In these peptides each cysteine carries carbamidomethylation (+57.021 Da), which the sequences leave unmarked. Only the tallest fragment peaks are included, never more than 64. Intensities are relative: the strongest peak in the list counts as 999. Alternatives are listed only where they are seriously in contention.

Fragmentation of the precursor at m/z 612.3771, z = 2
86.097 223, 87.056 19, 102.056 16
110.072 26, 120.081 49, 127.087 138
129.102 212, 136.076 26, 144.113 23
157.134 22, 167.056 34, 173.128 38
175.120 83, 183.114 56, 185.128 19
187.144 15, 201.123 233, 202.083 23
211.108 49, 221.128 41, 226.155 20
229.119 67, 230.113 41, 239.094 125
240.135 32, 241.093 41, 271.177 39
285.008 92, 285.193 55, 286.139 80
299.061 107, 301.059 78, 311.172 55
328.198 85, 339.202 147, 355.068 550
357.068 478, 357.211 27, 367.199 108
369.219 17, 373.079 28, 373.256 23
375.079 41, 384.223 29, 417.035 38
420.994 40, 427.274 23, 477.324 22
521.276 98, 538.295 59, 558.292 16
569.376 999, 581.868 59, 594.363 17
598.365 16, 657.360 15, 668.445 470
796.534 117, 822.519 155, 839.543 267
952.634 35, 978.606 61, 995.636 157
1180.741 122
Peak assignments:
y1+	175.120
y3+	373.256
y5+	569.376
y5++	285.193
y6+	668.445
y7+	839.543
y9+	995.636
b2+	229.119
b3+	286.139
b6++	328.198
y7-NH3+	822.519
y9-NH3+	978.606
b2-H2O+	211.108
b4-H2O+	367.199
b5-H2O+	538.295
a1+	102.056
a2+	201.123
int VK(carb)	271.177
Proposed peptides:
1. EVGVK(carb)VPVVVR, 0.90
Modified residues: carbamylation on K5; Molecular formula: C55H98N16O15; Theoretical neutral mass: 1222.7398 Da; Error: -0.1 ppm; Bond coverage: 7 of 10; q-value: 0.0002; Protein: Succinate--CoA ligase [ADP-forming] subunit beta (sucC, P53593); Precursor neutral mass: 1222.740 Da

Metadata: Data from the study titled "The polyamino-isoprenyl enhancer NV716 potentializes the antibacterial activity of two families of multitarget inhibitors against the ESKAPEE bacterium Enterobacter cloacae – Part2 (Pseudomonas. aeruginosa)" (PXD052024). The sample originates from Pseudomonas aeruginosa BWHPSA046. Experimental condition: strain: PAO1; material: total cell lysate; extract: streptavidin enrichment of desthiobiotin-clicked proteins. Proteins were proteolysed with trypsin. Spectrometer: Q Exactive Plus. Multiply charged fragments may be listed at their singly charged m/z, since the data were charge-deconvoluted.